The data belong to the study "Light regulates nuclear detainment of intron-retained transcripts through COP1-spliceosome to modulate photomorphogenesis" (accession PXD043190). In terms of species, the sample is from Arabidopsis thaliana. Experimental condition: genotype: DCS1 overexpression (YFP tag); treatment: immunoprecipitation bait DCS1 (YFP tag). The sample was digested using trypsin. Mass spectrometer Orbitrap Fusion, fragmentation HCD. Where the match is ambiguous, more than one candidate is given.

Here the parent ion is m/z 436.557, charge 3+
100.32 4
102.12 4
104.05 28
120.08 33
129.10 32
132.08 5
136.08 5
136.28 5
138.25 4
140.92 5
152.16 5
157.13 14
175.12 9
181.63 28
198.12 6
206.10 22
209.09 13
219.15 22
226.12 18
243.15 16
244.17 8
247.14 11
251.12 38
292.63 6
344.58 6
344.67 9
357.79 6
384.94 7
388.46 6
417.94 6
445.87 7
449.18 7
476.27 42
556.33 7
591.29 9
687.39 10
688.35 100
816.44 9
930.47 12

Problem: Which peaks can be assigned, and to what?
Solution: 104.05 -> imm M; 120.08 -> imm F; 175.12 -> y1+; 219.15 -> int(FV-CO); 243.15 -> int(NK); 247.14 -> int(FV); 251.12 -> a2+; 344.67 -> y6++; 476.27 -> y4+; 591.29 -> y5+; 688.35 -> y6+; 816.44 -> y7+; 930.47 -> y8+

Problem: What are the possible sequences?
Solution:
#1 MFVNKPDGMIR (confidence 0.99)

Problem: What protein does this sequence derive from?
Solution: Protein TIC 100 (TIC100, Q8LPR8), residues 396 to 406 (shared; other genes: 3).

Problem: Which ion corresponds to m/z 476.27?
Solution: m/z 476.27: y4+, the last 4 residues (GMIR), charge 1+.